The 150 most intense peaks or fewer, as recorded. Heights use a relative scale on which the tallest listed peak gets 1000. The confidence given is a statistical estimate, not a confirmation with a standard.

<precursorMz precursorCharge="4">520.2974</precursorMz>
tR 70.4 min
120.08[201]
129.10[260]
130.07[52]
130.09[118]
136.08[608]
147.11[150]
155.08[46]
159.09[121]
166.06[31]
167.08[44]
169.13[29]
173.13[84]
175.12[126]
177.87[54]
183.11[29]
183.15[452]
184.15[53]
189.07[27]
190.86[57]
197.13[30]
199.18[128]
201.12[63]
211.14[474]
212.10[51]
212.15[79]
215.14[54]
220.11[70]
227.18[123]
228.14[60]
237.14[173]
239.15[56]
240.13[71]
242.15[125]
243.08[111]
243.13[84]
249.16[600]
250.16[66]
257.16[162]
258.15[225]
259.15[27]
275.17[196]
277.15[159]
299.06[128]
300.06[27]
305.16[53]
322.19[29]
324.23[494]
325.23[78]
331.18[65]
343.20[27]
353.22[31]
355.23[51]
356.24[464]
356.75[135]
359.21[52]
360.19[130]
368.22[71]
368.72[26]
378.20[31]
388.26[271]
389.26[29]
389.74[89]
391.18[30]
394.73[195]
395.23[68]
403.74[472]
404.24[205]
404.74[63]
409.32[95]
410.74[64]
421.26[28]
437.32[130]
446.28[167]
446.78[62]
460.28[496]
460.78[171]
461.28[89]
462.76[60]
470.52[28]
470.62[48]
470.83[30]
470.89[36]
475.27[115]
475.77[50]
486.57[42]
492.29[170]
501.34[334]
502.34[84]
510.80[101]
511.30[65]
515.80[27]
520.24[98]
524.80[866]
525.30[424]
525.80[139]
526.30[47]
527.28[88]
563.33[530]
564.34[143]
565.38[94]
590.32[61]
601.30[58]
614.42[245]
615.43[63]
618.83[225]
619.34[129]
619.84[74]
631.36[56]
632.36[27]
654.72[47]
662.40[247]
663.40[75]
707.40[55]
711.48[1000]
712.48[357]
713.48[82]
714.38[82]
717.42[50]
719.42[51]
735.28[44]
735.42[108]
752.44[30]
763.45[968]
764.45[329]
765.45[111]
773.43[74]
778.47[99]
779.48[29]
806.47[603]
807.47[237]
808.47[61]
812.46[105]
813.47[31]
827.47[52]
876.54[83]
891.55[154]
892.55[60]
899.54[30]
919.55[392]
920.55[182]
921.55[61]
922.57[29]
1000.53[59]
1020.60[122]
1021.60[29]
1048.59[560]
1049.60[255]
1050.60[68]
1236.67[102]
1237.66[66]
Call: VHLRGATALEMGMPLLLQK [near certain, 99%]
Mods: none | Molecular formula: C92H160N26O24S2 | Calculated monoisotopic mass: 2077.1540 Da | Intensity explained: 55% | Bond coverage: 13 of 18 | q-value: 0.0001 | Species: Homo sapiens | Stretches of unproven order: V1-H2, L3-T7
Ion assignments:
147.11 → y1
275.17 → y2
388.26 → y3
501.34 → y4
614.42 → y5
711.48 → y6
356.24 → y6++
899.54 → y8
515.80 → y9++
237.14 → b2
735.42 → b7
368.22 → b7++
806.47 → b8
403.74 → b8++
919.55 → b9
460.28 → b9++
1048.59 → b10
524.80 → b10++
590.32 → b11++
618.83 → b12++
129.10 → y1-H2O
130.09 → y1-NH3
257.16 → y2-H2O
258.15 → y2-NH3
714.38 → y13-NH3++
717.42 → b7-H2O
359.21 → b7-H2O++
394.73 → b8-H2O++
778.47 → a8
891.55 → a9
1020.60 → a10
189.07 → internal MG
199.18 → internal LL-CO
215.14 → internal LE-CO
227.18 → internal LL
242.15 → internal LQ
243.13 → internal LE
355.23 → internal LLQ
259.15 → y2-NH3 iso1
356.75 → y6++ iso1
368.72 → b7++ iso1
389.26 → y3 iso1
395.23 → b8-H2O++ iso1
404.24 → b8++ iso1
404.74 → b8++ iso2
460.78 → b9++ iso1
461.28 → b9++ iso2
502.34 → y4 iso1
525.30 → b10++ iso1
525.80 → b10++ iso2
526.30 → b10++ iso3
615.43 → y5 iso1
619.34 → b12++ iso1
619.84 → b12++ iso2
712.48 → y6 iso1
713.48 → y6 iso2
779.48 → a8 iso1
807.47 → b8 iso1
808.47 → b8 iso2
892.55 → a9 iso1
920.55 → b9 iso1
921.55 → b9 iso2
1021.60 → a10 iso1
1049.60 → b10 iso1
1050.60 → b10 iso2
Another precursor seems to contribute: LPLISGFYK (2+), giving b2 211.14, b3 324.23, b4 437.32, y5 601.30, y7 827.47

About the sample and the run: This sample is of Homo sapiens origin. The sample: strain: HEK293T; material: cells; genotype: SFB tag knock-in at endogenous RIF1 N-terminus; treatment: bait: SFB-RIF1; extract: chromatin fraction, tandem affinity purification. Proteolytic enzyme: trypsin. MS2 spectra: HCD, acquired on Q Exactive HF.